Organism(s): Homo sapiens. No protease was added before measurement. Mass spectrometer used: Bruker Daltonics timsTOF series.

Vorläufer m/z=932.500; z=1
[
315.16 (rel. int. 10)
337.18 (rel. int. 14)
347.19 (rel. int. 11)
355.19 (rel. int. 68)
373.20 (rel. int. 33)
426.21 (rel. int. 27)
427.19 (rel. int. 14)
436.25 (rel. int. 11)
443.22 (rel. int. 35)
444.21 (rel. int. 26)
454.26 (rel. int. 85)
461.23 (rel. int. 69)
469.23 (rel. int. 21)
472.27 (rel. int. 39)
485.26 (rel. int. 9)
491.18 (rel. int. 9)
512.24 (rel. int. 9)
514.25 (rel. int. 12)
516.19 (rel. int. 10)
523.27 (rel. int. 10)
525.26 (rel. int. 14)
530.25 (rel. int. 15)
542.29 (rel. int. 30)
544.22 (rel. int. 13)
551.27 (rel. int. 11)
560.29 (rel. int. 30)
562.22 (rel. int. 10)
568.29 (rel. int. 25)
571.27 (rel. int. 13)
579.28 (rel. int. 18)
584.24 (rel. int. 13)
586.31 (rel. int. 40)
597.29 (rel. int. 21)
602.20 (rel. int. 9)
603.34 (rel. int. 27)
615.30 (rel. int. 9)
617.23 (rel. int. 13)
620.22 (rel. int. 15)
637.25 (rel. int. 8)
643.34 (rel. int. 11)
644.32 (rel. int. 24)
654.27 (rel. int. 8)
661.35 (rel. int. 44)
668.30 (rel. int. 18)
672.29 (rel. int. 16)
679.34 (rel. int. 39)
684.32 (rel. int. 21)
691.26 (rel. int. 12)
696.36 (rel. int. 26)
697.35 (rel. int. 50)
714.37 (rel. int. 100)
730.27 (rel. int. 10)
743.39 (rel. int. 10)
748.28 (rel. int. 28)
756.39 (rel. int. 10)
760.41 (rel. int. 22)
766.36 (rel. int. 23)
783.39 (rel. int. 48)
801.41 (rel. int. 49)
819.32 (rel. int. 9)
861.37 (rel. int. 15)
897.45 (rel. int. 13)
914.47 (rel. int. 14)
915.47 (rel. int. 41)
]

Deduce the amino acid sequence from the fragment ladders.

Precursor neutral mass is 931.493 Da (m/z 932.500, charge state 1+).

y ions, from the C-terminus, starting at water plus a proton (19.018):
y ion 347.19: +328.17 = an unresolved gap
y ion 461.23: +114.04 = N
y ion 560.29: +99.06 = V
y ion 661.35: +101.06 = T
y ion 760.41: +99.06 = V
Going from the last y ion to the whole peptide (MH+): 172.09 = a gap that could be A + T

The b ions, taken from the N-terminus, build up from a proton (1.007):
b ion 373.20: +372.19 = an unresolved gap
b ion 472.27: +99.07 = V
b ion 586.31: +114.04 = N
b ion 714.37: +128.06 = Q
b ion 801.41: +87.04 = S
From the end of the b ladder to the whole peptide (MH+, less water): 113.08 = L/I

Together the steps give {172.09}VTVNQSL, with each open stretch written as its mass. L = Leu or Ile.

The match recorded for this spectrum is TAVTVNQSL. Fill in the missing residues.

TA accounts for the 172.09 gap (calc. 172.085).
The peptide's calculated mass is 931.497 Da.

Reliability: 99%
Fragment assignments:
int(TVN)	315.16
y_3	347.19
b_4-H2O	355.19
b_4	373.20
y_4-H2O	443.22
y_4-NH3	444.21
b_5-H2O	454.26
y_4	461.23
b_5	472.27
y_5-H2O	542.29
y_5	560.29
b_6-H2O	568.29
b_6	586.31
y_6-H2O	643.34
y_6-NH3	644.32
y_6	661.35
b_7-H2O	696.36
b_7-NH3	697.35
b_7	714.37
y_7-NH3	743.39
y_7	760.41
b_8-H2O	783.39
b_8	801.41
parent-H2O	914.47
parent-NH3	915.47